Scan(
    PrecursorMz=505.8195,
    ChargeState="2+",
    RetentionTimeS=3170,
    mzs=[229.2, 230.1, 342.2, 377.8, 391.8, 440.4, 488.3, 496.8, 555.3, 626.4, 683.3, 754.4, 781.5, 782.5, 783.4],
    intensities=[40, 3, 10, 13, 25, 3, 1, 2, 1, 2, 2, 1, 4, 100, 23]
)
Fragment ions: 229.2 -> y2 +PL, 555.3 -> b2 +[TMTpro]-HL, 626.4 -> b3 +A, 683.3 -> b4 +G, 342.2 -> b4++, 782.5 -> b5 +V, 391.8 -> b5++, 440.4 -> b6++ +P, 496.8 -> prec-H2O++, 783.4 -> b5 M+1
Peptide matches:
1. [TMTpro]-HLAGVPL | 99%
Mods: a TMTpro tag on the N-terminus
Chemical formula: C41[13C]7H80N10[15N]2O11
Monoisotopic mass: 1009.6245 Da
Precursor mass error: -0.1 ppm
Cleavages seen: 5 of 6
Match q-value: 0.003

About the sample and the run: Species sampled: Homo sapiens. Proteolytic enzyme: trypsin. The spectra come from Orbitrap Eclipse, and fragmentation was by CID. Low-resolution MS/MS; allow 0.5 m/z on fragment masses.